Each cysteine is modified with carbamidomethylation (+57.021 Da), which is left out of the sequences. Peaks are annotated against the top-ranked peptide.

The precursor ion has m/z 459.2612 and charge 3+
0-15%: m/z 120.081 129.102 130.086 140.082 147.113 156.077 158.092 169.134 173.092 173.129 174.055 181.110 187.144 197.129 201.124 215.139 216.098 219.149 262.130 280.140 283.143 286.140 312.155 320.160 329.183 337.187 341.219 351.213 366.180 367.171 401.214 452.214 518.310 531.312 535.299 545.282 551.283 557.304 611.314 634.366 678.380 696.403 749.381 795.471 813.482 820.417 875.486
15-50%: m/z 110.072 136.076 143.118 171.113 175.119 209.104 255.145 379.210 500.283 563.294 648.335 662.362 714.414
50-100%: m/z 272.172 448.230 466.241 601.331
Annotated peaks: 175.119 (y1), 272.172 (y2), 401.214 (y3), 500.283 (y4), 601.331 (y5), 714.414 (y6), 813.482 (y7), 209.104 (b2), 280.140 (b3), 379.210 (b4), 466.241 (b5), 563.294 (b6), 662.362 (b7), 158.092 (y1-NH3), 255.145 (y2-NH3), 696.403 (y6-H2O), 795.471 (y7-H2O), 262.130 (b3-H2O), 448.230 (b5-H2O), 545.282 (b6-H2O), 181.110 (a2), 351.213 (a4), 535.299 (a6), 634.366 (a7), 143.118 (internal AV-CO), 169.134 (internal PV-CO), 171.113 (internal AV), 173.129 (internal TV-CO), 187.144 (internal LT-CO), 197.129 (internal PV), 201.124 (internal TV), 215.139 (internal LT), 329.183 (internal AAVS), 110.072 (immonium H)
Top candidate: HAAVSPVLTVEPR
Reliability: high, 99%
Chemical formula: C61H102N18O18
Calculated mass: 1374.7619 Da
Precursor neutral mass: 1374.762 Da
Residues whose order the peaks leave open: H1-A2

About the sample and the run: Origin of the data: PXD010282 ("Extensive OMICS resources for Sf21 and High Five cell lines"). The study's record names Spodoptera frugiperda and Trichoplusia ni. Recorded for this sample: strain: Sf21; material: cells; extract: tryptic peptides, high pH reversed-phase prefractionated; method: MaxQuant Andromeda peak list, HCD FTMS. The protease used was trypsin. Fragment peaks have been charge-reduced to 1+ wherever their charge could be determined.